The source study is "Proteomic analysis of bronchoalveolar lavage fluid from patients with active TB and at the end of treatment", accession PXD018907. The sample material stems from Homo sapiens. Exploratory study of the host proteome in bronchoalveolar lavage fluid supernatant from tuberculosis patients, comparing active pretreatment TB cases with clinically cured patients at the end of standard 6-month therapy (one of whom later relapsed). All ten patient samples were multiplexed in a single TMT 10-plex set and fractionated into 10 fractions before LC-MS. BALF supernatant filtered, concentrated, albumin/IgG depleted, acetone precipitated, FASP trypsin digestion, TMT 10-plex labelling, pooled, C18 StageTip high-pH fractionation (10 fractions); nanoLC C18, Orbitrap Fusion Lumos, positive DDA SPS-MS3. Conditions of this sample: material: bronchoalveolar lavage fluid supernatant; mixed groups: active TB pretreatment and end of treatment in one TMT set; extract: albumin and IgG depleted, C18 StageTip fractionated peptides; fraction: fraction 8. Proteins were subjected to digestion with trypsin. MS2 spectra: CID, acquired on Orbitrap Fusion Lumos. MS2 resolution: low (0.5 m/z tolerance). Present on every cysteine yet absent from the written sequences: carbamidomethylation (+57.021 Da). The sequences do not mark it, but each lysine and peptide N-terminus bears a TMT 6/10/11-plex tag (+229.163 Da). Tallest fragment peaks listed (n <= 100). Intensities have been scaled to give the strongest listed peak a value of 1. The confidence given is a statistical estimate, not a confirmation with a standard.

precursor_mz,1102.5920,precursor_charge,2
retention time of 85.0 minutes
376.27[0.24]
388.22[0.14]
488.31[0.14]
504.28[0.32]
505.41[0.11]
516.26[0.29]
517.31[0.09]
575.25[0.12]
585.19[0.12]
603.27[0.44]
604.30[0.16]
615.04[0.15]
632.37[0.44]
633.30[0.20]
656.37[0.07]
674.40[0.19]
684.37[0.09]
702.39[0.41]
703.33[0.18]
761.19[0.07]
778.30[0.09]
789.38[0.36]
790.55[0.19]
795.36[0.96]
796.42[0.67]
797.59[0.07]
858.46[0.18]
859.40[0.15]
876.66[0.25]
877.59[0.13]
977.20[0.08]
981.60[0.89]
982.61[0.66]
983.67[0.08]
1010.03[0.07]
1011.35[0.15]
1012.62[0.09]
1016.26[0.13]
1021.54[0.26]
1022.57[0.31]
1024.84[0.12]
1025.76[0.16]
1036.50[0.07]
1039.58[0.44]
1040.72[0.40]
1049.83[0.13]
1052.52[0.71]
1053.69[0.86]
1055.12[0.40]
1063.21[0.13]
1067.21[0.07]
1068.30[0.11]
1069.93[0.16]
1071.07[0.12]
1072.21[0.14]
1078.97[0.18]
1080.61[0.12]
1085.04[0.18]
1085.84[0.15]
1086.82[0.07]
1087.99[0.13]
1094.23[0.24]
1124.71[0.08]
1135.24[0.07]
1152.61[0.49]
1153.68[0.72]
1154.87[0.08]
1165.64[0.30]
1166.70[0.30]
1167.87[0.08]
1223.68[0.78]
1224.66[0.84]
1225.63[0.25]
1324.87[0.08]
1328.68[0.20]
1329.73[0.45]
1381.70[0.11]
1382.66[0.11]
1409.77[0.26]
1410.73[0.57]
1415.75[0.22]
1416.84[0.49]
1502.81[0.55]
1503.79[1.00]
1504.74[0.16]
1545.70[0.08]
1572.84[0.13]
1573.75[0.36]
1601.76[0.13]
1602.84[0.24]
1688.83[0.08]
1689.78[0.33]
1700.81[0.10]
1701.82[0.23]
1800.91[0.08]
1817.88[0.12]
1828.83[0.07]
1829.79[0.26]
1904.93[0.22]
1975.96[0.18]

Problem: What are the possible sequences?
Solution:
1) ASQSVSSYLAWYQQK (0.99)

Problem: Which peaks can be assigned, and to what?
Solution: y1 376.27 | y2 504.28 | y3 632.37 | y4 795.36 | y5 981.60 | y6 1052.52 | y7 1165.64 | y8 1328.68 | y9 1415.75 | y10 1502.81 | y11 1601.76 | y12 1688.83 | b2 388.22 | b3 516.26 | b4 603.27 | b5 702.39 | b6 789.38 | b8 1039.58 | b9 1152.61 | b10 1223.68 | b11 1409.77 | b12 1572.84 | b13 1700.81 | b14 1828.83 | b5-H2O 684.37 | b7-H2O 858.46 | b8-H2O 1021.54 | a3 488.31 | a4 575.25 | a5 674.40 | a9 1124.71 | a11 1381.70 | a14 1800.91 | y2 M+1 505.41 | b3 M+1 517.31 | b4 M+1 604.30 | y3 M+1 633.30 | b5 M+1 703.33 | b6 M+1 790.55 | y5 M+1 982.61